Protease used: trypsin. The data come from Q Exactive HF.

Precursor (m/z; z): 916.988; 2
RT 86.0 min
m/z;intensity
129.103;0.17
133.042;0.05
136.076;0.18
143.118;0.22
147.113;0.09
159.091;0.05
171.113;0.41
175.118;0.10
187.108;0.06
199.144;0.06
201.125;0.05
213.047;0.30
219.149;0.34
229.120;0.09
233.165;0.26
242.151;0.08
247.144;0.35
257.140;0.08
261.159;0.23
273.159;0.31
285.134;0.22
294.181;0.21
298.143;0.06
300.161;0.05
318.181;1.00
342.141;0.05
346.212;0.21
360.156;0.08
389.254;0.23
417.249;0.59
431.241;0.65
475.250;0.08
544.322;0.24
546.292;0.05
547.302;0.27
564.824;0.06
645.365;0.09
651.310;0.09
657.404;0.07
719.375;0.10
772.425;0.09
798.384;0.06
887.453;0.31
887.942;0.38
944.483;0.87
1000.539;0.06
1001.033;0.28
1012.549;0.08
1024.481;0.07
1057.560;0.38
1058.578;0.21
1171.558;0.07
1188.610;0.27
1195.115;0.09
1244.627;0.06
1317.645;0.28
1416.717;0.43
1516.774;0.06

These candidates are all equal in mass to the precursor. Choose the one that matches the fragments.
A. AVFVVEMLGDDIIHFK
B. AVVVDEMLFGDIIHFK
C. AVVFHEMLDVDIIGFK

(A)
Ion types: b and y; matched: 16 for A, 7 for B and 5 for C.

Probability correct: 0.99
Peak assignments: y1-H2O 129.103; a2 143.118; y1 147.113; b2 171.113; internal VV 199.144; internal VE-CO 201.125; internal VF-CO 219.149; internal VE 229.120; internal VF 247.144; internal HF-CO 257.140; internal HF 285.134; y2 294.181; b3 318.181; internal VFV 346.212; internal VEM 360.156; a4 389.254; b4 417.249; y3 431.241; y4 544.322; b6 645.365; y5 657.404; y6 772.425; y7 887.453; y8 944.483; y9 1057.560; y10 1188.610; y11 1317.645; y12 1416.717